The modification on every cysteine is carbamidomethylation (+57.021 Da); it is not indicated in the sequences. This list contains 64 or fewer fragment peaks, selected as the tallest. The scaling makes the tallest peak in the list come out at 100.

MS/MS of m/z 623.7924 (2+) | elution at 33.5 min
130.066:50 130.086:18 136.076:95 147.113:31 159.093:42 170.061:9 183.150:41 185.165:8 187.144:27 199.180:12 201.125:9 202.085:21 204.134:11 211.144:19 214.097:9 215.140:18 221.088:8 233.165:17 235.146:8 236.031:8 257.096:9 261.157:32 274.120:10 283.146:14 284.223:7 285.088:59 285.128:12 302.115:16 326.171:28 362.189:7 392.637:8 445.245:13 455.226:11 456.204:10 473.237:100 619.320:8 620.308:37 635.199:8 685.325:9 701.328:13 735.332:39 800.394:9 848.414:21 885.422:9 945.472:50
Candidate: WDPLDFPDNK, 0.99
Molecular formula: C58H79N13O18 | Calculated mass: 1245.5666 Da | Precursor error: +2.9 ppm | Explained intensity: 50% | Bonds covered: 7 of 9 | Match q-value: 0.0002 | Measured neutral mass: 1245.570 Da | Stretches of unproven order: W1-D2, P7-D8
Marked peaks: 130.086 -> y1-17, 147.113 -> y1, 159.093 -> imm W, 183.150 -> PL-28 internal, 211.144 -> PL internal, 261.157 -> y2, 274.120 -> a2, 302.115 -> b2, 326.171 -> DPL internal, 455.226 -> y4-18, 473.237 -> y4, 620.308 -> y5, 685.325 -> PLDFPD internal, 735.332 -> y6, 848.414 -> y7, 945.472 -> y8

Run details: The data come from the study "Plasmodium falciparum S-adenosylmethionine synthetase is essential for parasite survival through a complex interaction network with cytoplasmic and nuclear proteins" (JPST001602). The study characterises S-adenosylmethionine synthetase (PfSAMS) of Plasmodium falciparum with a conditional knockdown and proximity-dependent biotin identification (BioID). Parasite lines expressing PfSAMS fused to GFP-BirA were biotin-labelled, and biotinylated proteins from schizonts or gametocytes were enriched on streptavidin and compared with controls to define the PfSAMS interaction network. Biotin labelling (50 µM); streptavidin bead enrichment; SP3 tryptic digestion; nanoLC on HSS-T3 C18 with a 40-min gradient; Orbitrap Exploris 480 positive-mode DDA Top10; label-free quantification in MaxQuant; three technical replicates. Conditions of this sample: organism: Plasmodium falciparum; strain: NF54; extract: streptavidin pull-down of biotinylated proteins; method: nanoLC-MS/MS Orbitrap Exploris 480 DDA positive mode. enzyme=trypsin. Fragmentation type: HCD.